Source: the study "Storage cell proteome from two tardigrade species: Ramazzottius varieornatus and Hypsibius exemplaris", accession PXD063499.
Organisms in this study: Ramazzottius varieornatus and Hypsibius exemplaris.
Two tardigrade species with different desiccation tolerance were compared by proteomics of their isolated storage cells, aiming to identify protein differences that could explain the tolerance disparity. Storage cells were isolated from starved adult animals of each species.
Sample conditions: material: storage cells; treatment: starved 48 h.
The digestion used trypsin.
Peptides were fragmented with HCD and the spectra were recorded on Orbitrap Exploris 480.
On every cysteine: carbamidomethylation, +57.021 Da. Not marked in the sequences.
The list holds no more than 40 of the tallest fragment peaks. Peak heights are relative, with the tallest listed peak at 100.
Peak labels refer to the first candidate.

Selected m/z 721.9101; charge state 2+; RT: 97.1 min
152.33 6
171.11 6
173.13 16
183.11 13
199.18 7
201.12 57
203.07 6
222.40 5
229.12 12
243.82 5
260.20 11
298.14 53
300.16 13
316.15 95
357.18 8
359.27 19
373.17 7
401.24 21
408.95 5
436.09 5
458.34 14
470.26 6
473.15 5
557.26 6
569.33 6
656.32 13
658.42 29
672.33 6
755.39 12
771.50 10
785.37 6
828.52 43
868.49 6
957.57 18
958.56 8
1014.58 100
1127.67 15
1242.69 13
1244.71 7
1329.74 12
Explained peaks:
y2	260.20
y3	359.27
y4	458.34
y6	658.42
y7	771.50
y8	828.52
y9	957.57
y10	1014.58
y11	1127.67
y12	1242.69
y13	1329.74
b2	201.12
b3	316.15
b7	672.33
b2-18	183.11
b3-18	298.14
a2	173.13
IG internal	171.11
SD internal	203.07
DI internal	229.12
IGE internal	300.16
IGEG internal	357.18
SDIG internal	373.17
Assignment: LSDIGEGIAEVVIK
Estimated confidence: 0.99
Modified residues: none
Error: +2.0 ppm
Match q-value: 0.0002
Protein match: Dihydrolipoamide acetyltransferase component of pyruvate dehydrogenase complex (RvY_02197-1, A0A1D1UQW7)
Protein positions: 93-106
Taxon: Ramazzottius varieornatus
Neutral mass: 1441.806 Da